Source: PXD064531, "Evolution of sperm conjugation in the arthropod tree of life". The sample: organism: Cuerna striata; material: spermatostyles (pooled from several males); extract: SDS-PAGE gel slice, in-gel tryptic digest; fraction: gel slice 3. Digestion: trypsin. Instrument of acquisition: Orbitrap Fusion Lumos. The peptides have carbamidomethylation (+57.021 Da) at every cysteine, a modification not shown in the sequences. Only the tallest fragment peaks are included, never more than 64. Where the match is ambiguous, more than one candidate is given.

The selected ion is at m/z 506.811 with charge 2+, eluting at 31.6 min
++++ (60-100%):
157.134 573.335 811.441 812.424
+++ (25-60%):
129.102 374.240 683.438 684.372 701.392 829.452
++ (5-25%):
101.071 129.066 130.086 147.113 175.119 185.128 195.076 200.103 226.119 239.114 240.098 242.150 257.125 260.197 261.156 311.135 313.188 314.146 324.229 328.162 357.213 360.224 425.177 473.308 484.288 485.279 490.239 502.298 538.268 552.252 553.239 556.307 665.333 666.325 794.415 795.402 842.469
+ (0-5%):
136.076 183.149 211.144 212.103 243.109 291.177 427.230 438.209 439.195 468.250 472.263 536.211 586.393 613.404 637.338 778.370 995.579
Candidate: SNKPILVGGK
Assignment confidence: good, 90%
Modified residues: none
Molecular formula: C45H81N13O13
Calculated monoisotopic mass: 1011.6077 Da
Cleavages seen: 5 of 9
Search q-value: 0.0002
Protein match: Glucose-6-phosphate isomerase (g.34572, A0A1B6GA07)
Location: 111-120
Observed mass: 1011.607 Da
Residues whose order the peaks leave open: S1-P4
Ions assigned:
129.102	y1-H2O
130.086	y1-NH3
147.113	y1
261.156	y3
360.224	y4
427.230	b4
473.308	y5
586.393	y6
Further peaks fit a co-eluting peptide: AIQQAQNLK, charge 2, m/z 507.29; its peaks: b2 185.128, y2 260.197, b3 313.188, y3 374.240, y4 502.298, y5 573.335, y6 701.392, y7 829.452